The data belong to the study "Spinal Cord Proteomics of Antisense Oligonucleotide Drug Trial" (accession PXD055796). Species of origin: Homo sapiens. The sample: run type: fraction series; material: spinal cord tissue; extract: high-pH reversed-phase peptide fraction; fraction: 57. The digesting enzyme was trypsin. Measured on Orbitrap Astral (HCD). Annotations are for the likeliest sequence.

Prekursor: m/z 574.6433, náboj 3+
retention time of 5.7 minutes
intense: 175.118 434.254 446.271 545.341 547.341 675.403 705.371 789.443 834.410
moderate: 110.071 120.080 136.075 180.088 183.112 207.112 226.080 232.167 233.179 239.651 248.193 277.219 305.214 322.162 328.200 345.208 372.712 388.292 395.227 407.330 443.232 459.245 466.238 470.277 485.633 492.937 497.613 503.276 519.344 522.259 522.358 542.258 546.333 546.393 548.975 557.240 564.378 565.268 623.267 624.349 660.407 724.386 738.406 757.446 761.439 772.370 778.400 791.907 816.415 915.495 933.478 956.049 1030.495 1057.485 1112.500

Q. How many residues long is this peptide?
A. 12 residues.

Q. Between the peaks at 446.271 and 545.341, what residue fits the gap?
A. The spacing comes out at 99.070. That corresponds to valine (V), residue mass 99.068.

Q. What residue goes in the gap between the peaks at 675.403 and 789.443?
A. Delta = 114.040; match: asparagine (N) (residue mass 114.043).

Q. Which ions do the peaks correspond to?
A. 175.12 (y1); 446.27 (y4); 545.34 (y5); 705.37 (y6); 834.41 (y7); 933.48 (y8); 434.25 (b1); 547.34 (b2); 675.40 (b3); 789.44 (b4); 328.20 (y3-NH3); 816.42 (y7-H2O); 1030.50 (y9-NH3); 519.34 (a2); 305.21 (tag ion)

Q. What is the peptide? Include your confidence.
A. [TMTpro]-ELQNVEC[Carbamidomethyl]VTAVR
Probability correct: 0.99

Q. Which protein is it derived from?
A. Probable E3 ubiquitin-protein ligase HECTD4 (HECTD4, Q9Y4D8), residues 3830 to 3841.

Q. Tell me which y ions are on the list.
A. y1, y4, y5, y6, y7 and y8.